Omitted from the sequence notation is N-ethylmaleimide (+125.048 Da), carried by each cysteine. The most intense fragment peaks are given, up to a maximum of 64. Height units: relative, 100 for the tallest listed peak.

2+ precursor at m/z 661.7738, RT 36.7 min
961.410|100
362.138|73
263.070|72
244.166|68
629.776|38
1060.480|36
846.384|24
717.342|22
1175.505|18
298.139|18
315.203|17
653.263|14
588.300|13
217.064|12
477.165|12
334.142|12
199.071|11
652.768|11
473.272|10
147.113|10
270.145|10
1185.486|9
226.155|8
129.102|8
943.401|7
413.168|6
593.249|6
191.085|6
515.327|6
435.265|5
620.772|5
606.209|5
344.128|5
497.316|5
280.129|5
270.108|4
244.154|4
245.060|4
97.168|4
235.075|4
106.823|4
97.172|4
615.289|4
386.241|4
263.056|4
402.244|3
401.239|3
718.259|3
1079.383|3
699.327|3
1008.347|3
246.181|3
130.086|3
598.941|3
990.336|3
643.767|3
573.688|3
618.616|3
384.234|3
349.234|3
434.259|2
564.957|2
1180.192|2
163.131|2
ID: M(+15.99)DVDEEDSAAPK
ID confidence: very strong, 99%
Mass error: -1.0 ppm | Observed mass: 1321.533 Da
Fragment assignments: 129.102 (y1-H2O); 130.086 (y1-NH3); 147.113 (y1); 199.071 (b2-CH4SO); 226.155 (y2-H2O); 235.075 (a2); 244.166 (y2); 245.060 (b2-H2O); 263.070 (b2); 298.139 (b3-CH4SO); 315.203 (y3); 334.142 (a3); 344.128 (b3-H2O); 362.138 (b3); 386.241 (y4); 413.168 (b4-CH4SO); 473.272 (y5); 477.165 (b4); 588.300 (y6); 606.209 (b5); 629.776 (parent-CH4SO 2+); 652.768 (parent-H2O 2+); 653.263 (parent-NH3 2+); 699.327 (y7-H2O); 717.342 (y7); 846.384 (y8); 943.401 (y9-H2O); 961.410 (y9); 990.336 (b9-H2O); 1008.347 (b9); 1060.480 (y10); 1079.383 (b10); 1175.505 (y11)

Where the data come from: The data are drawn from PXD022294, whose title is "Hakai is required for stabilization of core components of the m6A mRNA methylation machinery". The sample analysed here came from Drosophila melanogaster. Conditions of this sample: strain: S2R+; material: cells; genotype: control knockdown (lacZ dsRNA). The digest was prepared with trypsin. Instrument used: Q Exactive Plus. Fragmentation used: HCD.